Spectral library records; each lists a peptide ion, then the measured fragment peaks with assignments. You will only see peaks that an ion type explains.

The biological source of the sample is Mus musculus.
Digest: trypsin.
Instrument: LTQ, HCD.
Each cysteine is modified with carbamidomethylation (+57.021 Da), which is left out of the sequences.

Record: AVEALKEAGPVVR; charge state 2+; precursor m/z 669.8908
143.12 34 a2
171.11 40 b2
175.12 23 y1
201.09 11 int EA
242.19 8 int LK
300.15 37 b3
371.19 45 b4
428.26 15 y8 2+
456.28 7 a5
470.31 9 y4
484.28 11 b5
520.32 13 y10 2+
527.33 32 y5
575.83 12 y11-H2O 2+
584.84 22 y11 2+
598.37 50 y6
727.41 100 y7
741.41 10 b7
855.50 95 y8
968.59 38 y9
1039.62 24 y10
1168.67 26 y11
Confidence: confident

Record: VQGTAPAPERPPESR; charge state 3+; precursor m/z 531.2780
175.12 10 y1
211.11 10 b2-NH3
228.13 17 b2
262.15 24 y2
285.16 3 b3
371.20 4 y6 2+
475.74 6 y8-NH3 2+
484.25 8 y8 2+
568.30 38 y10 2+
585.30 8 y5
603.81 12 y11 2+
654.34 11 y12 2+
673.84 7 y13-H2O 2+
682.85 100 y13 2+
738.37 15 y14-NH3 2+
746.88 7 y14 2+
950.47 6 y8-NH3
1118.56 3 y10-NH3
Confidence: confident